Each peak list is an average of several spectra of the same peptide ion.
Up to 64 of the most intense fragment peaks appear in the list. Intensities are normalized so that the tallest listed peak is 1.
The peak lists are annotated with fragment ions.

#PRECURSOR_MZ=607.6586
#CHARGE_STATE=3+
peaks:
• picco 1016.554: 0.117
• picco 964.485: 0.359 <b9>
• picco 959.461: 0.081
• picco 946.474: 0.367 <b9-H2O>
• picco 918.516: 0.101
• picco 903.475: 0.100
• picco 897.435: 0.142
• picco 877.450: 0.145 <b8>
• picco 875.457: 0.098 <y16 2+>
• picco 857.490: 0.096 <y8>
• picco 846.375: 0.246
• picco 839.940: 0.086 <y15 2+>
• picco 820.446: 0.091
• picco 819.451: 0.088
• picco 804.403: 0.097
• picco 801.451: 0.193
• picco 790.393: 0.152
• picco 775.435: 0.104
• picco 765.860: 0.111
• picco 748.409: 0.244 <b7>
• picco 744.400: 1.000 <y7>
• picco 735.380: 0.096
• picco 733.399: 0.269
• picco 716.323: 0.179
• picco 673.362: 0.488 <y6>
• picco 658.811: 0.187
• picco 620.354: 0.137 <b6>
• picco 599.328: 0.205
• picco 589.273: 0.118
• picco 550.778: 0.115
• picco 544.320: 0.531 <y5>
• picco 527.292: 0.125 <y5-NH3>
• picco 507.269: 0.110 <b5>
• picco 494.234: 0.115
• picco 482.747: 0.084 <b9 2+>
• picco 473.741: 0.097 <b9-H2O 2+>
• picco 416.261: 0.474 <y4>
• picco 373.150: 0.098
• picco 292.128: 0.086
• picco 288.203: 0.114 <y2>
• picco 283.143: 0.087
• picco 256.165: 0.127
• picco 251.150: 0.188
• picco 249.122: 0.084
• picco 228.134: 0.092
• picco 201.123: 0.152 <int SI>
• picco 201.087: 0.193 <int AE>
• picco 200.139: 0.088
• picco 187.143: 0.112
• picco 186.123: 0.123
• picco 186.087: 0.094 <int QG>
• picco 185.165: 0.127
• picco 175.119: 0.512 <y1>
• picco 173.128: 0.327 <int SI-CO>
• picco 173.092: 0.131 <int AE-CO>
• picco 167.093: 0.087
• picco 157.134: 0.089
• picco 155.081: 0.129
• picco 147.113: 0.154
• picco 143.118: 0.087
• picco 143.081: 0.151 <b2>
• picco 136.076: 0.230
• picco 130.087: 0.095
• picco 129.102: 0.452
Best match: AAGLH(cam)LQESIAEQGALR (0.95)
Modifications: carbamidomethylation on H5
Chemical formula: C77H129N25O26
Calculated monoisotopic mass: 1819.9541 Da
Explained intensity: 53%
Protein: Succinate dehydrogenase flavoprotein subunit (sdhA, P0AC41)
Organism: Escherichia coli
Order not fixed by the main ion series: G3-H5, G14-A15

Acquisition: Species sampled: Escherichia coli. Tandem mass spectra were obtained by HCD.